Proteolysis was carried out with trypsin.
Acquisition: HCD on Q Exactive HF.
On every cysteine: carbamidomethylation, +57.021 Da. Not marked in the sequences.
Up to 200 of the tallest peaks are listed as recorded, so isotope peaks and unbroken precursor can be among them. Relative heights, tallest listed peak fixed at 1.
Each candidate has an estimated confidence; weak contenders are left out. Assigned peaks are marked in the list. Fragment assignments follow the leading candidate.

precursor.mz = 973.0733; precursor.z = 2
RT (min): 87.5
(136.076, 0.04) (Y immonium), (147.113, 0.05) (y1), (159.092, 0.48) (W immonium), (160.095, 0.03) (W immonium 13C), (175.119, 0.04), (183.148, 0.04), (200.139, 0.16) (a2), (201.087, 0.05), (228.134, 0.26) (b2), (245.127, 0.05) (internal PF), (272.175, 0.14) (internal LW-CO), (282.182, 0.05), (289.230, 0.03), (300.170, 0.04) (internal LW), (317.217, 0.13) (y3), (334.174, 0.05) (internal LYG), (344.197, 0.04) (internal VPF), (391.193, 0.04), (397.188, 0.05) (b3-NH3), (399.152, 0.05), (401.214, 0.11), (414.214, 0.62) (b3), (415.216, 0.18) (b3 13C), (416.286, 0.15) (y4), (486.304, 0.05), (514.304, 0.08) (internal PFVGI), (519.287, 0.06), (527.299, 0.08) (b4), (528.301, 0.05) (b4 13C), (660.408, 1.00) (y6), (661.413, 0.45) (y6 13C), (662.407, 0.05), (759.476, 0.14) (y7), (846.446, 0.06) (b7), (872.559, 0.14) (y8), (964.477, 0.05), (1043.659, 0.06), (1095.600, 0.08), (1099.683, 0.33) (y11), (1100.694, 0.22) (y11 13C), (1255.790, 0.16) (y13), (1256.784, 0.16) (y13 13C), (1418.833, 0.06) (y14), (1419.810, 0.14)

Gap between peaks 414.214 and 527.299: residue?
For a gap of 113.085, the match is leucine or isoleucine (L/I), with residue mass 113.084.

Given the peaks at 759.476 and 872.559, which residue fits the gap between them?
The observed gap, 113.083, agrees with the residue mass of leucine or isoleucine (L/I), 113.084.

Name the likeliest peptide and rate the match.
NLWLYGVGGLLVPFVGIK - secure, 99%

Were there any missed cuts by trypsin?
None.

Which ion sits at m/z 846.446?
For m/z 846.446, the assignment is b7: the first 7 residues (NLWLYGV), charge 1+.

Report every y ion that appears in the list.
y1, y3, y4, y6, y7, y8, y11, y13 and y14.